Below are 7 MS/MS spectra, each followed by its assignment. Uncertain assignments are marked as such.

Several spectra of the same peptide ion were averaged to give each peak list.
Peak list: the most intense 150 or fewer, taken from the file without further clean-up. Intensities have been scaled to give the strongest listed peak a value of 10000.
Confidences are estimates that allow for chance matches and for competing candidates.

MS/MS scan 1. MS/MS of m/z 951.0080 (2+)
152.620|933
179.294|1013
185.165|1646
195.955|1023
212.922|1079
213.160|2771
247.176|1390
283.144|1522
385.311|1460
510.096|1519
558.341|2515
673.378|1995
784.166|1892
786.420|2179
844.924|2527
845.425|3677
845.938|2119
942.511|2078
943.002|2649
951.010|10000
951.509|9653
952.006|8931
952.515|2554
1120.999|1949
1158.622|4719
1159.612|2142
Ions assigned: 185.165 a2, 213.160 b2, 558.341 y5, 786.420 y7, 844.924 y16^2+, 845.425 y16^2+ 13C, 845.938 y16^2+ 13C2, 942.511 precursor-17^2+, 943.002 precursor-17^2+ 13C, 951.010 precursor^2+, 951.509 precursor^2+ 13C, 952.006 precursor^2+ 13C2, 952.515 precursor^2+ 13C3, 1158.622 y11, 1159.612 y11 13C
Possible identities:
- IVTEGDKSSVVNNPTGRK	tentative, 60%

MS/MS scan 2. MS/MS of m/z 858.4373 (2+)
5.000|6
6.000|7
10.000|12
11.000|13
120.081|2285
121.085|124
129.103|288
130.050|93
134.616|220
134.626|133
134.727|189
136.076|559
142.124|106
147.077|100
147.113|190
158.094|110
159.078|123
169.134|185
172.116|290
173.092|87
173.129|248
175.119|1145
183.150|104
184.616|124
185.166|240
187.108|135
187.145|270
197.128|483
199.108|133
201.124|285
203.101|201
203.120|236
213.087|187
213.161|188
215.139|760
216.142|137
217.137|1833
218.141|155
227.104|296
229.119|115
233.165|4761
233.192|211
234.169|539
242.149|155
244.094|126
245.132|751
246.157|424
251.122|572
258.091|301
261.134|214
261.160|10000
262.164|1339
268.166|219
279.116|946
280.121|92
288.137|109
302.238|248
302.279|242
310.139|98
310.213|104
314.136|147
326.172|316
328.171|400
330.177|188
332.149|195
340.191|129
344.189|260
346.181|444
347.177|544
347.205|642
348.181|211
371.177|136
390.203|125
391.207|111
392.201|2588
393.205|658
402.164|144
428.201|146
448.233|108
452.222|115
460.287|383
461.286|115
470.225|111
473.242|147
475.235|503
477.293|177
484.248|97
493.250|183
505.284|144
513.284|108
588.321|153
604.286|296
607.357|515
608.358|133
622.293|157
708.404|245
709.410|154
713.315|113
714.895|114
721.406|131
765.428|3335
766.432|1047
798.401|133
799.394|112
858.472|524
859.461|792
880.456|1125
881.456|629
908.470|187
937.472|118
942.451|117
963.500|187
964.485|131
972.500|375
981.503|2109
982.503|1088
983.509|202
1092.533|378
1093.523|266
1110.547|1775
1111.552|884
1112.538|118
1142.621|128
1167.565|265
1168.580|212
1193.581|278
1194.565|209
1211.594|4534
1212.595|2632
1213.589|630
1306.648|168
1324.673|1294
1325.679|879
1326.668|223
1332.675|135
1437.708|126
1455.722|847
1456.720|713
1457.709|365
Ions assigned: 120.081 imm. F, 121.085 imm. F 13C, 158.094 y1-17, 159.078 internal-GT, 173.092 internal-TA, 175.119 y1, 187.145 internal-IT-28, 197.128 internal-IT-18, 215.139 internal-IT, 216.142 internal-IT 13C, 217.137 internal-MI-28, 218.141 internal-MI-28 13C, 233.165 a2, 234.169 a2 13C, 245.132 internal-MI, 246.157 y2, 251.122 internal-FM-28, 261.160 b2, 262.164 b2 13C, 279.116 internal-FM, 280.121 internal-FM 13C, 314.136 internal-TET-18, 326.172 internal-ITE-18, 328.171 internal-MIT-18, 330.177 y3-17, 332.149 internal-TET, 344.189 internal-ITE, 346.181 internal-MIT, 347.205 y3, 392.201 b3, 393.205 b3 13C, 460.287 y4, 461.286 y4 13C, 477.293 a4, 493.250 internal-FMIT, 505.284 b4, 588.321 b5-18, 607.357 y5, 608.358 y5 13C, 708.404 y6, 709.410 y6 13C, 765.428 y7, 766.432 y7 13C, 880.456 y8, 881.456 y8 13C, 963.500 y9-18, 981.503 y9, 982.503 y9 13C, 983.509 y9 13C2, 1092.533 y10-18, 1093.523 y10-18 13C, 1110.547 y10, 1111.552 y10 13C, 1112.538 y10 13C2, 1193.581 y11-18, 1194.565 y11-17, 1211.594 y11, 1212.595 y11 13C, 1213.589 y11 13C2, 1324.673 y12, 1325.679 y12 13C, 1326.668 y12 13C2, 1437.708 y13-18, 1455.722 y13, 1456.720 y13 13C, 1457.709 y13 13C2
Possible identities:
- IFMITETDGTFITAR	firm, 99%
Modifications: none | Matched intensity: 81%

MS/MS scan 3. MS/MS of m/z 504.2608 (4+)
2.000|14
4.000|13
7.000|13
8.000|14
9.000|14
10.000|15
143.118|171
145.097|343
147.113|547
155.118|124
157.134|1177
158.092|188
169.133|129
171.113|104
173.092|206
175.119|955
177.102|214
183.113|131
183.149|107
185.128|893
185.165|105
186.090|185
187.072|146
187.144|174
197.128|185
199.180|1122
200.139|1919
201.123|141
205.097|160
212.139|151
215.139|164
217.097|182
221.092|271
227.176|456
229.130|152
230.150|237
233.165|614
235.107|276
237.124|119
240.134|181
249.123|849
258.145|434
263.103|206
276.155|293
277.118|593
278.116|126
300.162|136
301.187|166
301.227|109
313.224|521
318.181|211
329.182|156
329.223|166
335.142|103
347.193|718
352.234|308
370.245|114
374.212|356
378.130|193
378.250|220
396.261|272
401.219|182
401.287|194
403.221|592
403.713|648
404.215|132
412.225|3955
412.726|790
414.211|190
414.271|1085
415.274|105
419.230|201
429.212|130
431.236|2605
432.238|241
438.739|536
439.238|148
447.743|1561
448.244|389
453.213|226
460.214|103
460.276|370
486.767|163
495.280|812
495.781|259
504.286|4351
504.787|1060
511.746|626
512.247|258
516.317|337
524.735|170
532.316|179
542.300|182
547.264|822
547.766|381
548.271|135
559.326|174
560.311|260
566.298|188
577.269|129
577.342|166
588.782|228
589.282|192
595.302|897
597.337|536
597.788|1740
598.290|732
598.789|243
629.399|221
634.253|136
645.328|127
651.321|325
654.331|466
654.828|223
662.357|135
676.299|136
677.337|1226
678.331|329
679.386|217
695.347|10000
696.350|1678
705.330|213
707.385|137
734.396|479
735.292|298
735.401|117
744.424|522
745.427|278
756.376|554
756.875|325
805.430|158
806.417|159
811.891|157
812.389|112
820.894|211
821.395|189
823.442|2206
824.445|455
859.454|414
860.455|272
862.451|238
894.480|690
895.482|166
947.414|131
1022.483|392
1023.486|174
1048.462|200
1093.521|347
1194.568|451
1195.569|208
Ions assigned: 147.113 y1, 199.180 a2, 227.176 b2, 258.145 y2-18, 276.155 y2, 318.181 internal-GFI, 329.182 y3-18, 347.193 y3, 419.230 internal-GFIT, 460.276 y4, 511.746 y8^2+, 512.247 y8^2+ 13C, 532.316 a5, 542.300 b5-18, 547.264 y9^2+, 547.766 y9^2+ 13C, 548.271 y9^2+ 13C2, 560.311 b5, 588.782 y10-18^2+, 589.282 y10-18^2+ 13C, 597.337 y5, 597.788 y10^2+, 598.290 y10^2+ 13C, 598.789 y10^2+ 13C2, 645.328 y11-18^2+, 654.331 y11^2+, 654.828 y11^2+ 13C, 734.396 y6, 735.401 y6 13C, 756.376 y13^2+, 756.875 y13^2+ 13C, 811.891 y14-18^2+, 812.389 y14-18^2+ 13C, 820.894 y14^2+, 821.395 y14^2+ 13C, 862.451 y7, 1022.483 y8, 1023.486 y8 13C, 1093.521 y9, 1194.568 y10, 1195.569 y10 13C
Possible identities:
- ILFEGFITAC[Carbamidomethyl]QHHIAEK	firm, 99%
Modifications: carbamidomethylation on C10 | Matched intensity: 21%

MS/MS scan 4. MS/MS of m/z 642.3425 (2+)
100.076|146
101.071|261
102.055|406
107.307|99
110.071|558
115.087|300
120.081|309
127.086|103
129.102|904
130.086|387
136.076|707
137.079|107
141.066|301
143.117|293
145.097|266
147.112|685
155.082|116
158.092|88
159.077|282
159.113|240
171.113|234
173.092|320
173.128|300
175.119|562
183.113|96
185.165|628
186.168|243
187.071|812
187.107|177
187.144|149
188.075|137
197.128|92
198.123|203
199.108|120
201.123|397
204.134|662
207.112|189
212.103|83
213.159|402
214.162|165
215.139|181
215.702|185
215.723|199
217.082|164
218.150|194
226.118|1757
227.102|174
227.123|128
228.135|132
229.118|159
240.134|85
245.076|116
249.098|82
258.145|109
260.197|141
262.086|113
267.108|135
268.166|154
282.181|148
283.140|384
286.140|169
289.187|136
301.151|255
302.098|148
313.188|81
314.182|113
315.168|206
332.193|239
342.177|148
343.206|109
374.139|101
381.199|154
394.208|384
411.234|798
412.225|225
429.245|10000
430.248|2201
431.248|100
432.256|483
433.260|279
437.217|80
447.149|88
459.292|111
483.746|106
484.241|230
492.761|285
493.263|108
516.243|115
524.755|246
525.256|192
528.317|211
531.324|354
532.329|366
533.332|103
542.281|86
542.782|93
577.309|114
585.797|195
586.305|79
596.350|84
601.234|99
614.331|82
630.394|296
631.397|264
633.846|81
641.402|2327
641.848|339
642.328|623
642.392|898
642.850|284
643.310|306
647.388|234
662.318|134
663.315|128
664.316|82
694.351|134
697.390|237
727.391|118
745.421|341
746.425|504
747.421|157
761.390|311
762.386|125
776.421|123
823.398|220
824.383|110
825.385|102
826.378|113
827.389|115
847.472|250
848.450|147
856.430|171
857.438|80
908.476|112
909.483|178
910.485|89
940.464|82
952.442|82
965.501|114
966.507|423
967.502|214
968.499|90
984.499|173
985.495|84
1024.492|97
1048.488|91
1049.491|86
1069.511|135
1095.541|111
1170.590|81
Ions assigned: 101.071 imm. Q, 102.055 imm. E, 110.071 imm. H, 129.102 y1-18, 130.086 y1-17, 147.112 y1, 173.128 a2, 183.113 b2-18, 201.123 b2, 260.197 y2, 282.181 b3-18, 459.292 y4, 483.746 y8-18^2+, 484.241 y8-17^2+, 542.281 y9^2+, 542.782 y9^2+ 13C, 585.797 y10^2+, 586.305 y10^2+ 13C, 596.350 y5, 727.391 y6, 856.430 y7, 857.438 y7 13C, 984.499 y8, 985.495 y8 13C, 1024.492 b9, 1170.590 y10
Possible identities:
- ISVQEMHAQIK	good, 90%
Modifications: none | Matched intensity: 12%

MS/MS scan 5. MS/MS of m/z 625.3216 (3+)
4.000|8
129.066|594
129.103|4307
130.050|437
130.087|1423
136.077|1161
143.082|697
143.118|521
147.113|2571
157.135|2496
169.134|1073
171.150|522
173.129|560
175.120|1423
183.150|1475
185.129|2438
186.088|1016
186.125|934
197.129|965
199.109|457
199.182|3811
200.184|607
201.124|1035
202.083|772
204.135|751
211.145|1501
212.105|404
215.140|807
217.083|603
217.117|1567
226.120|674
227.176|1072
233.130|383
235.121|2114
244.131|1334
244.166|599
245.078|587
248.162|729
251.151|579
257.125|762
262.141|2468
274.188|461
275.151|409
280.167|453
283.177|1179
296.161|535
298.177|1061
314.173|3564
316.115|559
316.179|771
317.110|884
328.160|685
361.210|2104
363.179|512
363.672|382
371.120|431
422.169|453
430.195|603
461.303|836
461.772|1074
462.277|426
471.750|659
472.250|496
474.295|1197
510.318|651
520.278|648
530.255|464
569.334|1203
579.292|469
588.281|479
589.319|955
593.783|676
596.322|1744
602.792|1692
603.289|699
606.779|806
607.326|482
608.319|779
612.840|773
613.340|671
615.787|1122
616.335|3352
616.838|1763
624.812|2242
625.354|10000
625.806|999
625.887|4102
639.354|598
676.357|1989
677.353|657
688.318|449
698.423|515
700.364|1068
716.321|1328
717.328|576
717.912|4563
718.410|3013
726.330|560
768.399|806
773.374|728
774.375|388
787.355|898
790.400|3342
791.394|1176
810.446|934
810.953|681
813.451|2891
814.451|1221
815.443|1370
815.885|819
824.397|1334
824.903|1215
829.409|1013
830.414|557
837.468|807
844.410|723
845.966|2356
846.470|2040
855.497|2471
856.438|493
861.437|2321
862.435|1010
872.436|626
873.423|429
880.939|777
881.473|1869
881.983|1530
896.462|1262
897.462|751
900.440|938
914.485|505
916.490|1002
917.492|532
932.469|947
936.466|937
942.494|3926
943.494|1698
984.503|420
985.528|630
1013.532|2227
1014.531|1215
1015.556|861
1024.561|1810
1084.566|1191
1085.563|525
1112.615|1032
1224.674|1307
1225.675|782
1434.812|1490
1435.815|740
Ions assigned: 129.103 y1-18, 130.087 y1-17, 147.113 y1, 199.182 a2, 200.184 a2 13C, 227.176 b2, 244.131 y2-18, 257.125 internal-AAN, 262.141 y2, 316.115 internal-DEA, 317.110 internal-NSD, 361.210 y3, 430.195 internal-NSDI, 471.750 b8^2+, 472.250 internal-ERSV, 474.295 y4, 589.319 y5, 676.357 y6, 677.353 y6 13C, 698.423 b6, 773.374 y7-17, 774.375 y7-17 13C, 790.400 y7, 791.394 y7 13C, 813.451 b7, 814.451 b7 13C, 815.885 y15-17^2+, 824.397 y15^2+, 824.903 y15^2+ 13C, 844.410 y8-17, 861.437 y8, 862.435 y8 13C, 880.939 y16^2+, 932.469 y9, 942.494 b8, 943.494 b8 13C, 985.528 a9, 1013.532 b9, 1014.531 b9 13C, 1084.566 b10, 1085.563 b10 13C
Possible identities:
- IIERSVDEAANSDIVDK	firm, 99%
Modifications: none | Matched intensity: 32%

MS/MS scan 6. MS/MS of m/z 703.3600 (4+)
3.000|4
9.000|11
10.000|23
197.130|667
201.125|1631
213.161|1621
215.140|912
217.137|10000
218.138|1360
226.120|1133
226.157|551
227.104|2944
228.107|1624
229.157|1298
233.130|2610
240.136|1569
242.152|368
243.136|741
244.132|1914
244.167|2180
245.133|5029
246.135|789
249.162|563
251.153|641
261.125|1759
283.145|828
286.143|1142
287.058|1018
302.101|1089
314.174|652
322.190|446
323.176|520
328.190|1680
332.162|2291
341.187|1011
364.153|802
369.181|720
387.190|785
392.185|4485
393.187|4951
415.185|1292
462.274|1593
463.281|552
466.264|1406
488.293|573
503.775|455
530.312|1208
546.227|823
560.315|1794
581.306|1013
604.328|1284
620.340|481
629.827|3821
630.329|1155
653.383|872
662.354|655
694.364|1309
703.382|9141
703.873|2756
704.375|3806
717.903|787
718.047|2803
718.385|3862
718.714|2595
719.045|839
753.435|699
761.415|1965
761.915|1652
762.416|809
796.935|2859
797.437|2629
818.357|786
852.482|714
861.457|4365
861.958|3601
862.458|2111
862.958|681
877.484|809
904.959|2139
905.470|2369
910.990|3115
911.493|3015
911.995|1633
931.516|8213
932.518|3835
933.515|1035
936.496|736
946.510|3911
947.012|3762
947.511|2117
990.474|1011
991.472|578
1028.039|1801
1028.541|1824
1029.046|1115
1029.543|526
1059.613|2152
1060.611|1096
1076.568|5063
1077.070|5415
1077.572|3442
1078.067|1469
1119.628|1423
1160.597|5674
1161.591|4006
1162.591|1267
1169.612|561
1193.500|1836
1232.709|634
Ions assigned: 217.137 a2, 218.138 a2 13C, 226.157 internal-KP, 227.104 internal-EP, 233.130 internal-PY-28, 245.133 b2, 246.135 b2 13C, 261.125 internal-PY, 286.143 internal-LDG, 302.101 internal-DGE, 332.162 internal-PYA, 364.153 internal-SEF, 387.190 internal-VEAS, 415.185 internal-LDGE, 466.264 y9^2+, 530.312 y10^2+, 653.383 y12^2+, 717.903 y13^2+, 718.047 y20^3+, 718.385 y20^3+ 13C, 718.714 y20^3+ 13C2, 719.045 y20^3+ 13C3, 761.415 y14^2+, 761.915 y14^2+ 13C, 762.416 y14^2+ 13C2, 796.935 y15^2+, 797.437 y15^2+ 13C, 861.457 y16^2+, 861.958 y16^2+ 13C, 862.458 y16^2+ 13C2, 862.958 y16^2+ 13C3, 910.990 y17^2+, 911.493 y17^2+ 13C, 911.995 y17^2+ 13C2, 931.516 y9, 932.518 y9 13C, 933.515 y9 13C2, 946.510 y18^2+, 947.012 y18^2+ 13C, 947.511 y18^2+ 13C2, 990.474 b9, 991.472 b9 13C, 1028.039 y19^2+, 1028.541 y19^2+ 13C, 1029.046 y19^2+ 13C2, 1029.543 y19^2+ 13C3, 1059.613 y10, 1060.611 y10 13C, 1076.568 y20^2+, 1077.070 y20^2+ 13C, 1077.572 y20^2+ 13C2, 1078.067 y20^2+ 13C3, 1160.597 y22-18^2+, 1169.612 y22^2+
Possible identities:
- IMLDGEPYAVEASEFVKPGKGQAFAR	firm, 99%
Modifications: none | Matched intensity: 61%

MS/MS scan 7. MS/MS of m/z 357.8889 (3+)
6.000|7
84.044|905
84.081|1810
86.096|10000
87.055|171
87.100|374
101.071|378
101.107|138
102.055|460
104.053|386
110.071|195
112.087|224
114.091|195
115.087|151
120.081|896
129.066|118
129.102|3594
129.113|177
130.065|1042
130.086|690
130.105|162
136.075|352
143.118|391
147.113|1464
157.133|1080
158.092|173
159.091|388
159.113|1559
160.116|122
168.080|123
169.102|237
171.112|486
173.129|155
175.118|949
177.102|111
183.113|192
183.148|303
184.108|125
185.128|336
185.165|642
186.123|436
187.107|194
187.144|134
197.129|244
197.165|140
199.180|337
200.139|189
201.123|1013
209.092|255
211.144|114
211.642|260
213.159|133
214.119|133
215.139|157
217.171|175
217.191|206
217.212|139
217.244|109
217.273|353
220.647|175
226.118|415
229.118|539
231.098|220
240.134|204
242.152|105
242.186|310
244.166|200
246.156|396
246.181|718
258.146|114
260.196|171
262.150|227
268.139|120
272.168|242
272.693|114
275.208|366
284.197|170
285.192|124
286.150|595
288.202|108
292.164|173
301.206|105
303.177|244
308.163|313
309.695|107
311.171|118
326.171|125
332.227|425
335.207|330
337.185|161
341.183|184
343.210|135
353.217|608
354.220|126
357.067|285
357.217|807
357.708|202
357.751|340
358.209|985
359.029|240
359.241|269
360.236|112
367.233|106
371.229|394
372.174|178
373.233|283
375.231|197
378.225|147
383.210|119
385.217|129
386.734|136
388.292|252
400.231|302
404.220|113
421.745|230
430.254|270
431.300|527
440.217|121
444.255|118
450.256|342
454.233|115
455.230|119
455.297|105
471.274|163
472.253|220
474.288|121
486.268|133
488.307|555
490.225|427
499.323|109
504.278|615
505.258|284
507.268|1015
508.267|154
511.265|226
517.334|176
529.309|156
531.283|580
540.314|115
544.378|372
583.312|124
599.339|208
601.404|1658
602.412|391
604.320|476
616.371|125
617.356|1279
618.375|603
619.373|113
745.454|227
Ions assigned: 84.044 imm. E-18, 84.081 imm. K-17, 86.096 imm. L/I, 87.055 imm. N, 87.100 imm. L/I 13C, 101.107 imm. K, 102.055 imm. E, 112.087 imm. R-17, 129.113 imm. R, 158.092 y1-17, 175.118 y1, 185.165 a2, 213.159 b2, 262.150 y2, 353.217 internal-KIE-18, 354.220 internal-KIE-18 13C, 371.229 internal-KIE, 373.233 y6^2+, 375.231 y3, 421.745 y7-17^2+, 430.254 y7^2+, 455.297 b4, 471.274 y8-17^2+, 486.268 y4-18, 504.278 y4, 599.339 y5-18, 617.356 y5, 745.454 y6
Possible identities:
- IVNKIEISR	firm, 99%
Modifications: none | Matched intensity: 34%

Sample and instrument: Sample organism: Escherichia coli. MS/MS fragmentation: HCD.